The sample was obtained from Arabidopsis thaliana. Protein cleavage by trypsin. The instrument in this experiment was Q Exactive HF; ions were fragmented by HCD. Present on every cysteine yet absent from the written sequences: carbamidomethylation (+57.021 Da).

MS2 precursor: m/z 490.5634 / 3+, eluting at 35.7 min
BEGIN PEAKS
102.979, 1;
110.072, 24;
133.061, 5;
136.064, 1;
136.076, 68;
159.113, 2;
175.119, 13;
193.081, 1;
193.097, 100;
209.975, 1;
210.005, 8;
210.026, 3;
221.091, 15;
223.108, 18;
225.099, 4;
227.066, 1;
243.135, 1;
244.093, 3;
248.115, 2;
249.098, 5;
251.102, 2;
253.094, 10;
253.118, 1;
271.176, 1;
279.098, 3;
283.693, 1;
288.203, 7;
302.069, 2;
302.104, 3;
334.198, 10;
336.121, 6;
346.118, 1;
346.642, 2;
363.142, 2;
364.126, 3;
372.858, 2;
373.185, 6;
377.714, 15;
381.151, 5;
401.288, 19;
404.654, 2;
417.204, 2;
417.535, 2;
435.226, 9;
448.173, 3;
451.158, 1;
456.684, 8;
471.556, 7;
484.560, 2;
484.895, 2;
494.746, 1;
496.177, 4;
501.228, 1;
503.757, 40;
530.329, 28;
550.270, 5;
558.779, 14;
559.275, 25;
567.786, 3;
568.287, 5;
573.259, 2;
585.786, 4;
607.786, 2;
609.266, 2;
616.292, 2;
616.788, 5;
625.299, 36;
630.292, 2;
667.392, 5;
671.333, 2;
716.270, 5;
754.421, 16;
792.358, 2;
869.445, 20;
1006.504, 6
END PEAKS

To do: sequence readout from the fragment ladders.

The precursor ion (m/z 490.5634, charge 3+) has a neutral mass of 1468.668 Da.

y fragments, read from the C-terminus, starting with one water and one proton (19.018):
y1 175.119: +156.101 = R
y2 288.203: +113.084 = L/I
y3 401.288: +113.085 = L/I
y4 530.329: +129.041 = E
y5 667.392: +137.063 = H
y6 754.421: +87.029 = S
y7 869.445: +115.024 = D
y8 1006.504: +137.059 = H
Remainder from the last y ion to MH+: 463.17 = a stretch that the mass alone does not identify

Here is the b series, read from the N-terminus and starting from a proton (1.007):
b2 221.091: +220.084 = a gap, perhaps G + Y
b3 336.121: +115.030 = D
b? 716.270: +380.149 = a stretch that the mass alone does not identify

b 336.121 plus y 1006.504 differs from the neutral mass plus two protons by 128.06 = Q

Together the steps give [220.084]DQHDSHELLR, with each open stretch written as its mass. Any L could be I.

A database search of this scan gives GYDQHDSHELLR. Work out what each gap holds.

220.084: GY, 220.085 by calculation
Peptide mass: 1468.670 Da (calculated).

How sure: very high
Annotation: [(175.119, "y1"), (288.203, "y2"), (401.288, "y3"), (530.329, "y4"), (667.392, "y5"), (334.198, "y5^2"), (754.421, "y6"), (377.714, "y6^2"), (869.445, "y7"), (435.226, "y7^2"), (1006.504, "y8"), (503.757, "y8^2"), (567.786, "y9^2"), (625.299, "y10^2"), (417.204, "y10^3"), (471.556, "y11^3"), (221.091, "b2"), (336.121, "b3"), (716.270, "b6"), (271.176, "y2-NH3"), (494.746, "y8-H2O^2"), (558.779, "y9-H2O^2"), (559.275, "y9-NH3^2"), (616.292, "y10-H2O^2"), (616.788, "y10-NH3^2"), (193.097, "a2"), (484.560, "precursor-H2O^3"), (225.099, "internal SH"), (243.135, "internal EL"), (244.093, "internal DQ"), (251.102, "internal YD-CO"), (253.094, "internal HD"), (279.098, "internal YD"), (381.151, "internal DQH"), (496.177, "internal DQHD"), (110.072, "imm H"), (136.076, "imm Y"), (417.535, "y10^3+i"), (484.895, "precursor-H2O^3+i")]